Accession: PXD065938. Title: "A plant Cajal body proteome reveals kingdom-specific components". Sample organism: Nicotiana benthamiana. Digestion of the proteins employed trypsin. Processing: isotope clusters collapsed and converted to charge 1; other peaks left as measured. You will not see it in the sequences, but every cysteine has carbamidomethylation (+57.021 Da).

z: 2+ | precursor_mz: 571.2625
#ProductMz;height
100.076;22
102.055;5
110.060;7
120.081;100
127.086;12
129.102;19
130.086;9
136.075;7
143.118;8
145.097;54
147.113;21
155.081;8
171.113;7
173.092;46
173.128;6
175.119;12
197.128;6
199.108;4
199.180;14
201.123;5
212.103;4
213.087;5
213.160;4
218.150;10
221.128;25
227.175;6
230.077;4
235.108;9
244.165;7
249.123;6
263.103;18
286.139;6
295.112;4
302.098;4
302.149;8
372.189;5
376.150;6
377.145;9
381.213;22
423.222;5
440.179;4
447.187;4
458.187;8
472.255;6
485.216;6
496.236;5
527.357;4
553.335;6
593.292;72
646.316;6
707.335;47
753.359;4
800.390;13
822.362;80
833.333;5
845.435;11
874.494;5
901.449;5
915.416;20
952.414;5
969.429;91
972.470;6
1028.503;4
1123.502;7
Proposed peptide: ATFDNPDYAK
Conf.: 99%
Error: +1.5 ppm
Cleavages seen: 8 of 9
Measured neutral mass: 1140.510 Da
Fragment ions: 120.081 = immonium F, 129.102 = y1-H2O+, 130.086 = y1-NH3+, 136.075 = immonium Y, 145.097 = a2+, 147.113 = y1+, 155.081 = b2-H2O+, 173.092 = b2+, 201.123 = y2-NH3+, 212.103 = NP internal, 213.087 = PD internal, 218.150 = y2+, 221.128 = TF-CO internal, 230.077 = DN internal, 235.108 = YA internal, 249.123 = TF internal, 263.103 = FD internal, 302.149 = b3-H2O+, 376.150 = PDY internal, 377.145 = FDN internal, 381.213 = y3+, 447.187 = PDYA internal, 485.216 = y8++, 496.236 = y4+, 593.292 = y5+, 707.335 = y6+, 822.362 = y7+, 969.429 = y8+